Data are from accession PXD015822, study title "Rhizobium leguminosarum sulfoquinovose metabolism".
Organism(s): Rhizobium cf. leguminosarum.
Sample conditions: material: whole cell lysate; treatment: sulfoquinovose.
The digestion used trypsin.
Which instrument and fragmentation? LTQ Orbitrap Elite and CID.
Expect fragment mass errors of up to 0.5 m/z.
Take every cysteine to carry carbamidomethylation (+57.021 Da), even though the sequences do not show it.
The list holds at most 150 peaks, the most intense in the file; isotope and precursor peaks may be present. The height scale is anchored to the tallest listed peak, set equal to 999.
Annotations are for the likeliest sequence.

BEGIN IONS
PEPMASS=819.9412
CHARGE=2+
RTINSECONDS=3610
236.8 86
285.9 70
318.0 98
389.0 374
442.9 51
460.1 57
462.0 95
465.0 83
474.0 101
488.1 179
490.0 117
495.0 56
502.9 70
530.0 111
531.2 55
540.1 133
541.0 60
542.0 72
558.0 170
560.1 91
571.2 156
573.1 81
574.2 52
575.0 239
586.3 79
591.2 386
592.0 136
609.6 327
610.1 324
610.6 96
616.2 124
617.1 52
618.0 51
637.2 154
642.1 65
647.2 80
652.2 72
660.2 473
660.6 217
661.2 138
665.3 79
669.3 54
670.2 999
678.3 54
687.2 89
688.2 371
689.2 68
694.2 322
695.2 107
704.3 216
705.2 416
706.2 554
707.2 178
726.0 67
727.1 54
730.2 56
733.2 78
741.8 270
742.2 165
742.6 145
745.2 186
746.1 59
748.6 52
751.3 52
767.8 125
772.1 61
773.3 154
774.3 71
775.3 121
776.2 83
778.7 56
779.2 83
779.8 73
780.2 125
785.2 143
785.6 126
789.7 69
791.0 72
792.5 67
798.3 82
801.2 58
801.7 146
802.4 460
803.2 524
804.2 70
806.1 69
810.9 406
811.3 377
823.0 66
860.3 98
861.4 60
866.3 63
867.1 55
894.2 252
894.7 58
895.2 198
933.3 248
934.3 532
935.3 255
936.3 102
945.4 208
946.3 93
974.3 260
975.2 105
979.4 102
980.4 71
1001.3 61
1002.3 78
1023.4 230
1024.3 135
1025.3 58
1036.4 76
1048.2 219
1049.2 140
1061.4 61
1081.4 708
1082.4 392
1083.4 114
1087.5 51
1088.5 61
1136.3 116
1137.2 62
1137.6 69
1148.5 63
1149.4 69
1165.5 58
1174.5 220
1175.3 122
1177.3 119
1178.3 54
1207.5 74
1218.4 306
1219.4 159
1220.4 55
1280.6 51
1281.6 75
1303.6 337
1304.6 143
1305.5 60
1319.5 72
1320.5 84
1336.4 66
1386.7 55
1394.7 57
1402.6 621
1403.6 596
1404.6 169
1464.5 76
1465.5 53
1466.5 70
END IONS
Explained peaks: 474.0 -> y4 | 573.1 -> y5 +V | 660.2 -> y6 +S | 773.3 -> y7 +L | 860.3 -> y8 +S | 974.3 -> y9 +N | 1087.5 -> y10 +L | 1174.5 -> y11 +S | 1303.6 -> y12 +E | 1402.6 -> y13 +V | 236.8 -> b2 +HV | 465.0 -> b4 +VE | 665.3 -> b6 +SL | 779.2 -> b7 +N | 866.3 -> b8 +S | 979.4 -> b9 +L | 1165.5 -> b11 +SV | 1280.6 -> b12 +D | 318.0 -> b3-18 | 647.2 -> b6-18 | 1148.5 -> b11-17 | 637.2 -> a6 | 810.9 -> precursor-18^2 | 774.3 -> y7 isotope | 861.4 -> y8 isotope | 975.2 -> y9 isotope | 980.4 -> b9 isotope | 1175.3 -> y11 isotope | 1304.6 -> y12 isotope | 1403.6 -> y13 isotope
Proposed sequence: HVVESLNSLSVDIAR (0.99)
Elemental formula: C70H119N21O24 | Mass error: -3.6 ppm | Share of listed intensity explained: 22% | Backbone bonds with an ion: 11 of 14 | Order not fixed by the main ion series: H1-V2, I13-R15